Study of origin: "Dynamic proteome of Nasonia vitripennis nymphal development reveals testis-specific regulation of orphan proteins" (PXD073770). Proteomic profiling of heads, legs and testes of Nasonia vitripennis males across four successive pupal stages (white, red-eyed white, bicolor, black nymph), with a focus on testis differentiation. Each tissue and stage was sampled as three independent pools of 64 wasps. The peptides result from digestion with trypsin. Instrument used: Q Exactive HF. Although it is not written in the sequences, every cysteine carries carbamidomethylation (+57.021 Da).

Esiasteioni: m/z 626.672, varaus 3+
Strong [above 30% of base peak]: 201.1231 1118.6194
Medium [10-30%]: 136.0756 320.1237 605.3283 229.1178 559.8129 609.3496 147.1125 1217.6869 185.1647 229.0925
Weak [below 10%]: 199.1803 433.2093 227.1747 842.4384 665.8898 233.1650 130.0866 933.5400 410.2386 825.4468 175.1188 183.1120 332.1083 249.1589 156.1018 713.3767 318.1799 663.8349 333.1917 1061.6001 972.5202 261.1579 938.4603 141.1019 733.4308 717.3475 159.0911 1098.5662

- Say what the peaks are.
  y1 = 147.1125, y5 = 605.3283, y8 = 933.5400, y10 = 1061.6001, y11 = 1118.6194, y11 2+ = 559.8129, y12 = 1217.6869, y12 2+ = 609.3496, y13 2+ = 665.8898, y16 2+ = 825.4468, b2 = 229.1178, y1-NH3 = 130.0866, a2 = 201.1231, int(FL-CO) = 233.1650, int(FL) = 261.1579, int(GFL) = 318.1799, int(DGF) = 320.1237, int(IDGF) = 433.2093

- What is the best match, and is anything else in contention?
  DIDGFLVGGASLKPDFVK - 0.99

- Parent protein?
  Triosephosphate isomerase (100114064, A0A7M7IUE0), residues 224 to 241.